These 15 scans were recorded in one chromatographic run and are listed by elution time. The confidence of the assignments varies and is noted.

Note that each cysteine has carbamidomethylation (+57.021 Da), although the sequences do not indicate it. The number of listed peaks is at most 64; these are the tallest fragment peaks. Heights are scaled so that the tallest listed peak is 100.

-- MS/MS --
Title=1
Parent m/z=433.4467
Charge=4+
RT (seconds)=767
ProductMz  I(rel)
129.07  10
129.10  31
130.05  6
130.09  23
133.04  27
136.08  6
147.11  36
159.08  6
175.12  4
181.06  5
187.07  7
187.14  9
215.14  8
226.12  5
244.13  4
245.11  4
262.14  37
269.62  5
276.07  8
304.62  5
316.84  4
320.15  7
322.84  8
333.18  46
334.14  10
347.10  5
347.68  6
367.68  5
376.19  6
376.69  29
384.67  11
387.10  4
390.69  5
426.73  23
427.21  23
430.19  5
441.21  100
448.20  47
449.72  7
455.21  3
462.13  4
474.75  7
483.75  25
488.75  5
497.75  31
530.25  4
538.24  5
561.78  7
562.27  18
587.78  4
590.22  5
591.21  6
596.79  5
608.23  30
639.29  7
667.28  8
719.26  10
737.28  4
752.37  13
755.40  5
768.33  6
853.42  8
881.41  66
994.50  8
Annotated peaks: no assignments
Candidate peptides: unidentified

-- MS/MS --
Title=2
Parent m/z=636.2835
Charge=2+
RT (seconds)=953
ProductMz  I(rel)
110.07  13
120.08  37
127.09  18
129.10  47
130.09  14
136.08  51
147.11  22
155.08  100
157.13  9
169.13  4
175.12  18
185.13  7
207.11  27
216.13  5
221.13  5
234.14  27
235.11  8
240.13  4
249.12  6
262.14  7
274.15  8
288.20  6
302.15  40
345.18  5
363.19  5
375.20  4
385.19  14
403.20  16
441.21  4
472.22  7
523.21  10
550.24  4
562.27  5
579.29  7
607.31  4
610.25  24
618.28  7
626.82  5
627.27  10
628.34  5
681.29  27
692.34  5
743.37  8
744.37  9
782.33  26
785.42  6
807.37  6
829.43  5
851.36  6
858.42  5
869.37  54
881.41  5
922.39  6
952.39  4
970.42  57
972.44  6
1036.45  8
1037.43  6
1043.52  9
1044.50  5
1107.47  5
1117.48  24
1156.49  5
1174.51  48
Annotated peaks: no assignments
Candidate peptides: no reliable match

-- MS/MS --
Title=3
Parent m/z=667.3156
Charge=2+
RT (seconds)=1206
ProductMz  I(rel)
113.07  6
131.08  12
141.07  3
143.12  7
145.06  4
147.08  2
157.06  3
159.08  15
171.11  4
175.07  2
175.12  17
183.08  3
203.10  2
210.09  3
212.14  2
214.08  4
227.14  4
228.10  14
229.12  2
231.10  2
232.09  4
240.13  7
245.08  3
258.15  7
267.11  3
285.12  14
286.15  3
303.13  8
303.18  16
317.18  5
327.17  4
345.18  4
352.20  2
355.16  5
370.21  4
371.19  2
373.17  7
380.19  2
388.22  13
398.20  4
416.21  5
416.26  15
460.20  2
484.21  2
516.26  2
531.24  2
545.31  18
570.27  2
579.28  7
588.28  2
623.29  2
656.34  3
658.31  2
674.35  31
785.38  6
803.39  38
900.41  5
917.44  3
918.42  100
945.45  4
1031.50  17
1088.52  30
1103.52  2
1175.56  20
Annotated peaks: no assignments
Candidate peptides: no confident match
Seems to contain ions of: ASSGLNEEEIQR, charge 2, m/z 666.82; its peaks: b2 159.08, y1 175.12, b4 303.13, y2 303.18, b5 416.21, y3 416.26, y4 545.31, y5 674.35, y6 803.39, y7 917.44

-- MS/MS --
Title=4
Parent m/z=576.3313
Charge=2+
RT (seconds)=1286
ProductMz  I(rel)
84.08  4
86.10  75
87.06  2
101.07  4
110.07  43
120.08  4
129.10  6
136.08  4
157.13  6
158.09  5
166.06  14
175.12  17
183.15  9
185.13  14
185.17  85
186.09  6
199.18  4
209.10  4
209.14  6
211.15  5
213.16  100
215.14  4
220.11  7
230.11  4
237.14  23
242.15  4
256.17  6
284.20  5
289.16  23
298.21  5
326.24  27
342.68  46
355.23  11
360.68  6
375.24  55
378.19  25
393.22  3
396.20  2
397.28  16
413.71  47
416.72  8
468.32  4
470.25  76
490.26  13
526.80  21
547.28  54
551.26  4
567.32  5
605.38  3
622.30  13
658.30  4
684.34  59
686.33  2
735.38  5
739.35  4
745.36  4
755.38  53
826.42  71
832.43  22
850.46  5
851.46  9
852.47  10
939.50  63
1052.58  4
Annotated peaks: no assignments
Candidate peptides: unassigned

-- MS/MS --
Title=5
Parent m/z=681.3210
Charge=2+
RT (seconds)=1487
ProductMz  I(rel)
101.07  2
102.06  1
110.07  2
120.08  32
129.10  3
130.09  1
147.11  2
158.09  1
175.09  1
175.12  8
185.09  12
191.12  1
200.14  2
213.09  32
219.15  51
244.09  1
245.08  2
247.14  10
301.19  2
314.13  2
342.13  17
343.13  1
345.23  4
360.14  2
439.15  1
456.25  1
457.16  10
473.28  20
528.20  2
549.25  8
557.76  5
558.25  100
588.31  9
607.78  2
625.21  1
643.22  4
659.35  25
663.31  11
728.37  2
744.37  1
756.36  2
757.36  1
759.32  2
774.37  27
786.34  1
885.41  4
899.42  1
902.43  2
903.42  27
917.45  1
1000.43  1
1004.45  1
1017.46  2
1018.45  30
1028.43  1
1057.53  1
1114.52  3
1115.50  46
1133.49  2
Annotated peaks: no assignments
Candidate peptides: unknown

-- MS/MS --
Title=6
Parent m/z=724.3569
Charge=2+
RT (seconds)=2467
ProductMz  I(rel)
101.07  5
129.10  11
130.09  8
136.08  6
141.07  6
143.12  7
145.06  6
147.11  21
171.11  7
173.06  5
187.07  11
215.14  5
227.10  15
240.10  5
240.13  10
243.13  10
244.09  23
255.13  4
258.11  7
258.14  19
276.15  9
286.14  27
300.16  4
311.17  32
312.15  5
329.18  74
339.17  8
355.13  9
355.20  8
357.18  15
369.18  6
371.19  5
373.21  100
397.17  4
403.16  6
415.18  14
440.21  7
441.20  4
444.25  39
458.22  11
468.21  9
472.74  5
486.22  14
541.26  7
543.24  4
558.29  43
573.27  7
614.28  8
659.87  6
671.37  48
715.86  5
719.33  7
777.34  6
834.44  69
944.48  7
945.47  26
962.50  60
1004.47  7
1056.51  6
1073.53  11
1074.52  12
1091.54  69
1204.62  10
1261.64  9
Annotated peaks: no assignments
Candidate peptides: no peptide assigned

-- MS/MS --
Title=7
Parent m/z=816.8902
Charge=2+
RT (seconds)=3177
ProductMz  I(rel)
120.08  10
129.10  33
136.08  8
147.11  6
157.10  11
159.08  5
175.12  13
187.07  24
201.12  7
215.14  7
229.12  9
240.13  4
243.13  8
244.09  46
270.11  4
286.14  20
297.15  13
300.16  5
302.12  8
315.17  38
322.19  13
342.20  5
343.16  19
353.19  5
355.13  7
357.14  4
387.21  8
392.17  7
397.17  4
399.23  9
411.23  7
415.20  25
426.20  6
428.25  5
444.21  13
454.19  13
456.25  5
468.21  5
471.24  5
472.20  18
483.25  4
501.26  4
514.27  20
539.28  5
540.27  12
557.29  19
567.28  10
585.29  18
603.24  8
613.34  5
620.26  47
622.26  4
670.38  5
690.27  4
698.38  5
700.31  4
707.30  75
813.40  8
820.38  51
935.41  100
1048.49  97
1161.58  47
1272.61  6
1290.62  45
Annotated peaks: no assignments
Candidate peptides: no peptide assigned

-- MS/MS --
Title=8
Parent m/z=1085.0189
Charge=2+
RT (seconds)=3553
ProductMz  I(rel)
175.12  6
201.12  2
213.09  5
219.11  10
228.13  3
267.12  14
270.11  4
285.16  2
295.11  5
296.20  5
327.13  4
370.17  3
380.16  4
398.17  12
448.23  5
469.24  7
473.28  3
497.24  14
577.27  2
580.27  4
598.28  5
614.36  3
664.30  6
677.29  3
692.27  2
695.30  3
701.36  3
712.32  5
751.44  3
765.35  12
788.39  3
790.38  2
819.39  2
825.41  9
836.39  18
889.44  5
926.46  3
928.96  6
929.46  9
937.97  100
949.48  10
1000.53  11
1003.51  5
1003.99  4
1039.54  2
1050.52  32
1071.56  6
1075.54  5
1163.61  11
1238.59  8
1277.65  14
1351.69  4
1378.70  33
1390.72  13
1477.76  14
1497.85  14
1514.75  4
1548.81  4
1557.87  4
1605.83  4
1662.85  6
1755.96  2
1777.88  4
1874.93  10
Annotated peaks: no assignments
Candidate peptides: unassigned

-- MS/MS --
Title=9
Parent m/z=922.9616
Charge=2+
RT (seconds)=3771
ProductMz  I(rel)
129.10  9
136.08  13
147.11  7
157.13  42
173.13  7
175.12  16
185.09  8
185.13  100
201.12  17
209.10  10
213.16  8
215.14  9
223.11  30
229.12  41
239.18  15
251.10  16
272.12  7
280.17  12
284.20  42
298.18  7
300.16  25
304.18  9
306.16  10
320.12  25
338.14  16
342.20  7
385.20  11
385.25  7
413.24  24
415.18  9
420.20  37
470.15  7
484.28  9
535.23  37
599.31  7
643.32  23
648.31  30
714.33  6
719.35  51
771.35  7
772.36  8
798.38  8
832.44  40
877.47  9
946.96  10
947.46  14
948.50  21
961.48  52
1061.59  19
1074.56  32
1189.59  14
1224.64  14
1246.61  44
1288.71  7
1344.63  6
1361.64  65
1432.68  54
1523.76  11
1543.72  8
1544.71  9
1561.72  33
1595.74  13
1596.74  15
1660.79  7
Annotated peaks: no assignments
Candidate peptides: no confident match

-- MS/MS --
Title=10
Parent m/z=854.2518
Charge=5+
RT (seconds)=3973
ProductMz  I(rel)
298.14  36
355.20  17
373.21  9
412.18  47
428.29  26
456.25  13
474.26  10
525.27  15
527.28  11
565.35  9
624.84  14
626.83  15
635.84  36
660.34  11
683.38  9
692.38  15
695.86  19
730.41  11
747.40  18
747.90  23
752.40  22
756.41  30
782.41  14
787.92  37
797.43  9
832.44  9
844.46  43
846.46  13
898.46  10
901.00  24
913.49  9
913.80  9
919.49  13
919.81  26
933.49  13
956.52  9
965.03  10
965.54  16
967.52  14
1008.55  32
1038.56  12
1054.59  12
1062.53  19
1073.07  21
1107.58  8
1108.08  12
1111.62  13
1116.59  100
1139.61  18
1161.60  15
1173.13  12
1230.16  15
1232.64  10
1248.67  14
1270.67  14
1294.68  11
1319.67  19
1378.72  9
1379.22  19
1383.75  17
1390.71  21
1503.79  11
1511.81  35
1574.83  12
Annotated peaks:
mz,ion
428.29,y4
565.35,y5
846.46,y8
933.49,y9
1062.53,y10
1161.60,y11
1232.64,y12
1319.67,y13
660.34,y13++
1390.71,y14
695.86,y14++
1503.79,y15
752.40,y15++
1574.83,y16
787.92,y16++
844.46,y17++
901.00,y18++
965.03,y19++
1008.55,y20++
1073.07,y21++
1116.59,y22++
1173.13,y23++
1230.16,y24++
1294.68,y25++
1378.72,y27++
919.49,y27+++
373.21,b4
474.26,b5
730.41,b8
1054.59,b11
1270.67,b13
635.84,b13++
1383.75,b14
692.38,b14++
1511.81,b15
756.41,b15++
956.52,y19-NH3++
1107.58,y22-H2O++
1108.08,y22-NH3++
355.20,b4-H2O
456.25,b5-H2O
527.28,b6-H2O
626.83,b13-H2O++
683.38,b14-H2O++
747.40,b15-H2O++
298.14,internal PAE
412.18,internal PAEN
525.27,internal PAENI
747.90,b15-H2O++ isotope
919.81,y27+++ isotope
965.54,y19++ isotope
1379.22,y27++ isotope
Candidate peptides: {"TGTLTAGKPQVTDIQPAENISESQLLALASAVESGSHHPLAK": 0.90}
Residues the ladder does not order: T1-L4, A6-K8, P9-V11, T12-D13, P16-A17, G35-H37, P39-K42

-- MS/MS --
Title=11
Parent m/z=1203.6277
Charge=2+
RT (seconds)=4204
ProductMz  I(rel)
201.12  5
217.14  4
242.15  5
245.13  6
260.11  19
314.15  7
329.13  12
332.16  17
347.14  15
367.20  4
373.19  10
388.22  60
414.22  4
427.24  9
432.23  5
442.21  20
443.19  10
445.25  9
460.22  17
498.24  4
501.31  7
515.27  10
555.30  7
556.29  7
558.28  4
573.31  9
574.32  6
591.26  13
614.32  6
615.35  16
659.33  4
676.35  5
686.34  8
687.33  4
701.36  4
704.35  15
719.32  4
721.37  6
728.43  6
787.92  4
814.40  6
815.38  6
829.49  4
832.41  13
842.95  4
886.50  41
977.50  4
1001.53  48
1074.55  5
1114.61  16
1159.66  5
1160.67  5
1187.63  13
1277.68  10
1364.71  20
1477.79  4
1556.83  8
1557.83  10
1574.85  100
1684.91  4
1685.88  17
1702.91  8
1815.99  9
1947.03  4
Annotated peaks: no assignments
Candidate peptides: unknown

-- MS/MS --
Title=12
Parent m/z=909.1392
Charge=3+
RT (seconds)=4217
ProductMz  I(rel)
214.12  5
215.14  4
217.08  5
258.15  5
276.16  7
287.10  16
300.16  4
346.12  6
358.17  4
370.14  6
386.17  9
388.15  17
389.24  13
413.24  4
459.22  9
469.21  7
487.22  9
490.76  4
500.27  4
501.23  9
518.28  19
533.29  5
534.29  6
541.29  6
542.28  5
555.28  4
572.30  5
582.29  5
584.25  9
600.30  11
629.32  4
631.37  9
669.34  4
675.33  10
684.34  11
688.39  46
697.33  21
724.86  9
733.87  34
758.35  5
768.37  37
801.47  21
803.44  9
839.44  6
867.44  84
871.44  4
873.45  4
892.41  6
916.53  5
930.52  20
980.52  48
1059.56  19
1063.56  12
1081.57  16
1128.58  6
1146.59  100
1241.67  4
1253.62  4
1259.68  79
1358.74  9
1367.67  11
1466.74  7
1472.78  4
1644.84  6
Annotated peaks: no assignments
Candidate peptides: none found

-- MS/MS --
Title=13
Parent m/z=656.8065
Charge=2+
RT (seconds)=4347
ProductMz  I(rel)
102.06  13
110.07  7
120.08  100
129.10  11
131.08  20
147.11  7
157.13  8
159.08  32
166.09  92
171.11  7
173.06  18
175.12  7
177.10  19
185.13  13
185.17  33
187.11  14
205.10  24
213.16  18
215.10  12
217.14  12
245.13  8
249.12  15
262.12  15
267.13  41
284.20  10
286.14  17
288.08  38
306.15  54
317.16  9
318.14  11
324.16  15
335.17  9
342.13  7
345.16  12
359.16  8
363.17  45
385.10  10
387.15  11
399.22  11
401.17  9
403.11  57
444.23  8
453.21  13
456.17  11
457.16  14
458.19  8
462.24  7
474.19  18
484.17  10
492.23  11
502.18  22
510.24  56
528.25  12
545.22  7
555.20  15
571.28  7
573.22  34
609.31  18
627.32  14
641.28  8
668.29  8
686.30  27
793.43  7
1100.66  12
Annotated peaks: no assignments
Candidate peptides: unassigned

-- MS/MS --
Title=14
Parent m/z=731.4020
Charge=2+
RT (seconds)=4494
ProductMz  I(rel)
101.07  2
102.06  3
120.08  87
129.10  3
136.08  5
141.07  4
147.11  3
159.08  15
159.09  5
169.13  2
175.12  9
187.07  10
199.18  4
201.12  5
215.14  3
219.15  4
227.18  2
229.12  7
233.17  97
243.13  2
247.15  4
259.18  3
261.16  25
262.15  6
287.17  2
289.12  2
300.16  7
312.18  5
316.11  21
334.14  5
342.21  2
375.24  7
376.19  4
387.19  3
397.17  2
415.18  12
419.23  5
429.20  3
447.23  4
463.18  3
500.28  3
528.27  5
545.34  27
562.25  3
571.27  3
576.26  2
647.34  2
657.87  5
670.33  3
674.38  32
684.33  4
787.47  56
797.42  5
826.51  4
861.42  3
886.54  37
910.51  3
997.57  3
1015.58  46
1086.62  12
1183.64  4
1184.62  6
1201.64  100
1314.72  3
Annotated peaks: no assignments
Candidate peptides: none found

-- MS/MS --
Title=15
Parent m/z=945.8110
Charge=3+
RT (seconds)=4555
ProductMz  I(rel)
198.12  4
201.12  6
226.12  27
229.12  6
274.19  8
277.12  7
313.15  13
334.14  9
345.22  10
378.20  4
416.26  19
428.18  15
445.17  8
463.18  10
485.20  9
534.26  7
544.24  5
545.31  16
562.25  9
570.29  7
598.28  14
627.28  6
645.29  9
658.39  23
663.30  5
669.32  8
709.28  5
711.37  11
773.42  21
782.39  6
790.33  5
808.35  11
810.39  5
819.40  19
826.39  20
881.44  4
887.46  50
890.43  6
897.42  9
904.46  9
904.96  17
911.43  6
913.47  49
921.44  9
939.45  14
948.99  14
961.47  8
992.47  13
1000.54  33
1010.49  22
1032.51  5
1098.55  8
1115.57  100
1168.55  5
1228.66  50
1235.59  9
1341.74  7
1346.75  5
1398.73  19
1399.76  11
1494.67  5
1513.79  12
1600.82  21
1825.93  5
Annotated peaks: no assignments
Candidate peptides: not identified
Seems to contain ions of: EGFEVTYLAPQSNGLIDLNDLEAAVR, charge 3, m/z 945.48; its peaks: y2 274.19, b3 334.14, y3 345.22, y4 416.26, b4 463.18, y5 545.31, b5 562.25, y6 658.39, b6 663.30, y7 773.42, y8 887.46, b8 939.45, y9 1000.54, b9 1010.49, y10 1115.57, y11 1228.66, b11 1235.59, y12 1341.74

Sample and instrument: Taxonomy: Photorhabdus laumondii. The study examines how the Hfq-dependent small RNA ArcZ controls specialized metabolite production in entomopathogenic bacteria by base-pairing with the mRNA of the repressor HexA. Label-free proteomics of bacterial cell pellets was used alongside transcriptomics to describe the regulon. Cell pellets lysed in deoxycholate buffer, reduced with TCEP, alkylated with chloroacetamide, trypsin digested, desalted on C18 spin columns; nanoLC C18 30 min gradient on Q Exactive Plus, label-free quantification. The sample was digested using trypsin.